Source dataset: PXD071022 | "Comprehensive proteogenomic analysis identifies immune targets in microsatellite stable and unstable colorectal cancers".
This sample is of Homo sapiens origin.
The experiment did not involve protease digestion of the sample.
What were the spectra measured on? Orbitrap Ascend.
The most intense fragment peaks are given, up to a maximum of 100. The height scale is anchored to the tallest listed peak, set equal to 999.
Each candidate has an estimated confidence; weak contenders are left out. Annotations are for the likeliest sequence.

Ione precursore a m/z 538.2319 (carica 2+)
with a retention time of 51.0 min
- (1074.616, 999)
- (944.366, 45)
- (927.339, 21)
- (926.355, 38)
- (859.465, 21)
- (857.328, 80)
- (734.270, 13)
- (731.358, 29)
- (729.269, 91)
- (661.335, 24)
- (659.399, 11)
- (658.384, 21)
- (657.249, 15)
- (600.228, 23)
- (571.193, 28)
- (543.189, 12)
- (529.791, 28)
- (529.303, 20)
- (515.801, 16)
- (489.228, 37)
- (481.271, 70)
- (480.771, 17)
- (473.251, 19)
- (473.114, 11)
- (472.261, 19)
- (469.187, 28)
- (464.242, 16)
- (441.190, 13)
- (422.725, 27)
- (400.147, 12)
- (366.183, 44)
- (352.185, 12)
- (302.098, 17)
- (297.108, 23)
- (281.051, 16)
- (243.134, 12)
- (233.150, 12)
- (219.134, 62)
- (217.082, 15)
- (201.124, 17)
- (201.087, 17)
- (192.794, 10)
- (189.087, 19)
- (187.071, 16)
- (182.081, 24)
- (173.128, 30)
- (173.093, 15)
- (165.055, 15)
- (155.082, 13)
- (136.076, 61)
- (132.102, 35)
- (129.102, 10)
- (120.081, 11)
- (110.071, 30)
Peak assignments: 132.102 y1 | 219.134 y2 | 201.087 b2 | 469.187 b4 | 600.228 b5 | 729.269 b6 | 857.328 b7 | 944.366 b8 | 201.124 y2-H2O | 926.355 b8-H2O | 927.339 b8-NH3 | 173.093 a2 | 441.190 a4 | 400.147 internal MHM | 110.071 immonium H
Proposed peptides:
1. AEMHMEQSL (very strong, 99%)
Monoisotopic mass: 1074.4474 Da
Precursor error: +1.7 ppm
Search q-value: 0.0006
Source protein: Sickle tail protein homolog (KIAA1217, Q5T5P2)
Protein positions: 442-450
Observed mass: 1074.449 Da
Residues whose order the peaks leave open: A1-E2, M3-H4